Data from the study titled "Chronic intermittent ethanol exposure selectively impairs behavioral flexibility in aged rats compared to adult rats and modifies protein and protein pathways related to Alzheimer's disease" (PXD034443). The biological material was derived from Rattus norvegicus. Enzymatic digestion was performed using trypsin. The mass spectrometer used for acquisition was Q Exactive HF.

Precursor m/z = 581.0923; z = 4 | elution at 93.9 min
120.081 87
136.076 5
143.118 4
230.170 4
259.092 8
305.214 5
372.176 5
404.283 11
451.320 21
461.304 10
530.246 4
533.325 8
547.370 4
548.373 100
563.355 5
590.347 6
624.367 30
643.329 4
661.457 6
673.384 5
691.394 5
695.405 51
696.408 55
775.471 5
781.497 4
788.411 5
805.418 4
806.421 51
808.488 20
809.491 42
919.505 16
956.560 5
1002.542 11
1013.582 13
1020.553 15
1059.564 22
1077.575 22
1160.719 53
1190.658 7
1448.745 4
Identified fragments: y1 +K(tmtpro) at 451.320, y2 +P at 548.373, y3 +I at 661.457, b1 +(tmtpro)-V at 404.283, b2 +E at 533.325, b3 +G at 590.347, b4 +T at 691.394, b5 +D at 806.421, b6 +I at 919.505, b7 +T at 1020.553, b8 +G at 1077.575, b9 +I at 1190.658, b11 +EE at 1448.745, b4-H2O at 673.384, b5-H2O at 788.411, b7-H2O at 1002.542, b8-H2O at 1059.564, int EE at 259.092, int IEE at 372.176, intact tag at 305.214
Candidates: {"(tmtpro)-VEGTDITGIEEIVIPK(tmtpro)": "99%"}
PTMs: a TMTpro tag on the N-terminus and a TMTpro tag on K16
Chemical formula: C92[13C]14H179N19[15N]4O33
Calculated monoisotopic mass: 2320.3387 Da
Intensity explained: 45%
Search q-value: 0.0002
Species: Rattus norvegicus
Measured neutral mass: 2320.340 Da